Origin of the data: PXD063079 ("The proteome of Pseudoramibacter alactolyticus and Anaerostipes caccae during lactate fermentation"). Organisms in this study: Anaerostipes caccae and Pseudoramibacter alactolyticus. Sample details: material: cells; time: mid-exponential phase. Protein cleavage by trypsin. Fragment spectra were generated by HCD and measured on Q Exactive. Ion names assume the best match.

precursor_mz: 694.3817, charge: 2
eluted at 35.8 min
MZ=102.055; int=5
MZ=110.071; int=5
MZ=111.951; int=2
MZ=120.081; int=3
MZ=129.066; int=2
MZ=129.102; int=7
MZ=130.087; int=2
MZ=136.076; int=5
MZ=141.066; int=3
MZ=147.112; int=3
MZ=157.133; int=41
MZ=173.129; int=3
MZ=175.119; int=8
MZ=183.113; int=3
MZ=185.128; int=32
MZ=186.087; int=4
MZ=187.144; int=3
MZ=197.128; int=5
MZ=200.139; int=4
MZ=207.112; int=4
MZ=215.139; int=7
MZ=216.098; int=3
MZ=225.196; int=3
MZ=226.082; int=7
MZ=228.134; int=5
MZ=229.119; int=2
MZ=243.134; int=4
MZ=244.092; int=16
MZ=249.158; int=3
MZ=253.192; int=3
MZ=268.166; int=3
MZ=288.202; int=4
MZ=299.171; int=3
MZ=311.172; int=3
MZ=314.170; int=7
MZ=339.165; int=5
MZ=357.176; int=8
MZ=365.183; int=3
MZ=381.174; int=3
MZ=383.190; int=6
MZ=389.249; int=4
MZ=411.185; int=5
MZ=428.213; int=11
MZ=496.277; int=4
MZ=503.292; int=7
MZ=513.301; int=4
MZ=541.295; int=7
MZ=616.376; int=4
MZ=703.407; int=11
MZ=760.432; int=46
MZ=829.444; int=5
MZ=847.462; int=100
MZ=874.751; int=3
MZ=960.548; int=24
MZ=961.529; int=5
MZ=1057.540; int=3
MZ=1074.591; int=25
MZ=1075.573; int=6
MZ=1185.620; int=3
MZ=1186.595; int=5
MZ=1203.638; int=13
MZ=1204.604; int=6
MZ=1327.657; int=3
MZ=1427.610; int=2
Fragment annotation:
y1+	175.119
y2+	288.202
y3+	389.249
y4+	503.292
y5+	616.376
y6+	703.407
y7+	760.432
y8+	847.462
y9+	960.548
y10+	1074.591
y11+	1203.638
b2+	185.128
b3+	314.170
b4+	428.213
b5+	541.295
y8-H2O+	829.444
y11-H2O+	1185.620
y11-NH3+	1186.595
b4-NH3+	411.185
a2+	157.133
a5+	513.301
TL-CO internal	187.144
TL-H2O internal	197.128
NL-CO internal	200.139
TL internal	215.139
NT internal	216.098
EN-H2O internal	226.082
NL internal	228.134
LE internal	243.134
EN internal	244.092
LEN-H2O internal	339.165
LEN internal	357.176
immonium E	102.055
Peptide: ALENLSGSLNTLR
Conf.: high
Calculated monoisotopic mass: 1386.7467 Da | Share of listed intensity explained: 80% | Bonds covered: 11 of 12 | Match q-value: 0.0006